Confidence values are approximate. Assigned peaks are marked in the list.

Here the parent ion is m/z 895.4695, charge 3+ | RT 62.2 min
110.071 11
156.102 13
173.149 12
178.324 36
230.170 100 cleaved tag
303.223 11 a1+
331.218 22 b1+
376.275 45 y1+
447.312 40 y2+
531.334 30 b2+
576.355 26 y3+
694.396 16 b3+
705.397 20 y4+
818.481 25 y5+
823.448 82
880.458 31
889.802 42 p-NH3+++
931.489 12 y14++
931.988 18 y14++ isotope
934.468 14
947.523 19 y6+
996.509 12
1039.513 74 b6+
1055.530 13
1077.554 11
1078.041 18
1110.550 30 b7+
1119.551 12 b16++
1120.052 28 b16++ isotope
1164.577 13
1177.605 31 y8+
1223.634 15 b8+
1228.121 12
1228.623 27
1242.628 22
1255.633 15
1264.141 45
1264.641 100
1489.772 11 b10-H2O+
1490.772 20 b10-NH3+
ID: [TMT6plex]-TK[Lactyl]YETDAIQRTEELEEAK[TMT6plex] 75%; else other 25%
Measured neutral mass: 2683.387 Da

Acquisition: This one is from Mus musculus. Recorded for this sample: strain: C57BL/6J; material: quadriceps muscle; extract: TiO2 phosphopeptide enrichment (acetyl-lysine flow-through); sex: female; mixed groups: young, aged, aged + Corylin, pooled reference. Proteolysis: trypsin. The mass spectrometer was Orbitrap Fusion Lumos.